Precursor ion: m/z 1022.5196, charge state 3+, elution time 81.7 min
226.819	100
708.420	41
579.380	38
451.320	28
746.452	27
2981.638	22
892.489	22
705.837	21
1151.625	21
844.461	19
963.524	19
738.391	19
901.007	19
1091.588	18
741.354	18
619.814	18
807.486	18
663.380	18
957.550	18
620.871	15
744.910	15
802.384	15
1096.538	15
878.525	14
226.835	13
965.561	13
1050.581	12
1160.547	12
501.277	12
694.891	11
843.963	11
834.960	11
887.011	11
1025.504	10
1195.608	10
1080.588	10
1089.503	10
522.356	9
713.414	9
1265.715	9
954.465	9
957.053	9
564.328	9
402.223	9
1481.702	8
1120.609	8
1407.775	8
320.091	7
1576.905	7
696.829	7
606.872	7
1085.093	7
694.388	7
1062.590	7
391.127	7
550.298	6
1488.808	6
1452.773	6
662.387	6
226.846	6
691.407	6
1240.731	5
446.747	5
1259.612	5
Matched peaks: 501.277 y4 | 550.298 b2 | 663.380 b3 | 738.391 y7-64 | 802.384 y7 | 892.489 b6 | 954.465 y9-64 | 963.524 b7 | 1025.504 y10-64 | 1089.503 y10 | 1091.588 b8 | 1096.538 y11-64 | 1160.547 y11 | 1195.608 y12-64 | 1259.612 y12 | 1481.702 b12
Hits:
1. (tmtpro)-NMITGAAQM(ox)DGAILVVAATDGPM(ox)PQTR - high, 90%
Modified residues: a TMTpro tag on the N-terminus, oxidation on M9 and oxidation on M23
Theoretical neutral mass: 3064.5316 Da
Precursor error: +1.7 ppm
Explained intensity: 23%
Cleavages seen: 11 of 26
Measured neutral mass: 3064.537 Da
Probable second peptide in the scan: (tmtpro)-RLGDLPGNLM(ox)TPTILADSAVEGAK(tmtpro), charge 3, m/z 1021.90; its peaks: 451.320 y1 | 522.356 y2 | 579.380 y3 | 708.420 y4 | 746.452 b4 | 807.486 y5 | 878.525 y6 | 965.561 y7 | 1080.588 y8 | 1151.625 y9 | 1240.731 b9 | 1488.808 b11

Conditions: Protein cleavage by trypsin. The spectra were recorded on Orbitrap Fusion Lumos.